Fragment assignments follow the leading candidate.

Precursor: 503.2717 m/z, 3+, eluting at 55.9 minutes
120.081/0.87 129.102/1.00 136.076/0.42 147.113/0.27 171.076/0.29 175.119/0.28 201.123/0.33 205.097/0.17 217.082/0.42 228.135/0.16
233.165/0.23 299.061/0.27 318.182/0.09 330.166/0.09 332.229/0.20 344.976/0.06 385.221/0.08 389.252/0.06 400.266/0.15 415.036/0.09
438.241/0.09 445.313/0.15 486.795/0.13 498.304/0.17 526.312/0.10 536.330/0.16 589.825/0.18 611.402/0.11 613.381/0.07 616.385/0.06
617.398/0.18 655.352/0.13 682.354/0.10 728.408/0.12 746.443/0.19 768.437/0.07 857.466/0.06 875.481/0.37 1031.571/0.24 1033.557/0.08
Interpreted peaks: 147.113 -> y1 +K | 332.229 -> y3 +GK | 445.313 -> y4 +I | 617.398 -> y6 +TA | 746.443 -> y7 +E | 875.481 -> y8 +E | 438.241 -> y8++ | 1031.571 -> y10 +GV | 589.825 -> y11++ +F | 217.082 -> b2 +TD | 330.166 -> b3 +I | 129.102 -> y1-H2O | 857.466 -> y8-H2O | 318.182 -> int(IFG) | 120.081 -> imm(F)
Putative peptide: TDIFGVEETAIGKK [confident]
Formula: C67H110N16O23 | Precursor error: +0.2 ppm | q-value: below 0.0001 | Source protein: Splicing factor 3A subunit 1 (Sf3a1, Q8K4Z5) | Location: 472-485 | Organism: Mus musculus
Looks chimeric with: VRELLQQISAFDNVPRK, charge 4, m/z 504.04; its peaks: 385.221 -> b3 | 400.266 -> y3 | 498.304 -> b4 | 613.381 -> y5 | 728.408 -> y6

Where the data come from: The sample derives from Mus musculus. Sample details: material: nuclear extract; extract: GFP-trap immunoprecipitate. The proteins were cleaved with trypsin. Instrument: Q Exactive HF-X (fragmentation by HCD).